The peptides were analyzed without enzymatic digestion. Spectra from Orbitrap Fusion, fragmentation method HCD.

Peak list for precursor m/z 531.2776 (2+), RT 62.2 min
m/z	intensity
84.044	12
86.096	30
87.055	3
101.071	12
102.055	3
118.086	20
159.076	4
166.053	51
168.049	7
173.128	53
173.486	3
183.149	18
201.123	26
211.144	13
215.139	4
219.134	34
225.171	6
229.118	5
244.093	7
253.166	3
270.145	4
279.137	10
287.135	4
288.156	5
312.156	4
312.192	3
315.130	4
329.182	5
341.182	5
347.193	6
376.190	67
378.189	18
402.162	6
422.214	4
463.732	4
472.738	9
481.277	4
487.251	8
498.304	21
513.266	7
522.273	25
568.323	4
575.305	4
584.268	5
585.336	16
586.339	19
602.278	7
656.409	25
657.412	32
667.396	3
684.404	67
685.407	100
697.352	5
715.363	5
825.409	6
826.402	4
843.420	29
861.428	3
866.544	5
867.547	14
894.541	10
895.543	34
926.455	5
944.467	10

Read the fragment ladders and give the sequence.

Precursor at m/z 531.2776 and 2+, hence neutral mass 1060.541 Da.

y ladder, starting at 19.018 for water plus a proton, read from the C-terminus:
y1 118.086: +99.068 = V
y2 219.134: +101.048 = T
y3 347.193: +128.059 = Q
y5 575.305: +228.112 = a gap (could be D + L/I, or E + V, or M + P, in either order)
y? 861.428: +286.123 = a gap, not read here
Interval from the last y ion to the full peptide (MH+): 200.12 = a gap (could be L/I + S, or T + V, in either order)

b ladder (N-terminus first), start = proton (1.007):
b2 201.123: +200.116 = a gap (could be L/I + S, or T + V, in either order)
b3 288.156: +87.033 = S
b5 487.251: +199.095 = a gap (could be A + Q, in either order)
b6 602.278: +115.027 = D
b7 715.363: +113.085 = L/I
b8 843.420: +128.057 = Q
b9 944.467: +101.047 = T
Last b ion to MH+ minus water: 99.07 = V

Reading, N- to C-terminus: <gap 200.116>S<gap 199.095>DLQTV (unresolved stretches are given as masses). Mass does not tell L from I, so L stands for either.

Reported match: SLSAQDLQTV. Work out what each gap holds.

SL accounts for the 200.116 gap (calc. 200.116).
AQ accounts for the 199.095 gap (calc. 199.096).
Its calculated mass is 1060.540 Da, and the precursor gives 1060.541.

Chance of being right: 0.99
What each peak is:
ion	m/z
imm. Q-NH3	84.044
imm. L/I	86.096
imm. Q	101.071
y1	118.086
a2	173.128
b2	201.123
y2	219.134
b3-H2O	270.145
internal-SAQ	287.135
b3	288.156
internal-AQD	315.130
y3-H2O	329.182
b4-H2O	341.182
y3	347.193
internal-SAQD	402.162
b5	487.251
prec-H2O²⁺	522.273
y5	575.305
b6-H2O	584.268
b6	602.278
b7-H2O	697.352
b7	715.363
b8-H2O	825.409
b8-NH3	826.402
b8	843.420
y8	861.428
b9-H2O	926.455
b9	944.467
Another precursor seems to contribute: RLIDSVPLM[Oxidation], 2+, precursor 530.30. Ions: y1 166.053, y2 279.137, y3 376.190, b4 498.304, b5 585.336, b6 684.404, b8 894.541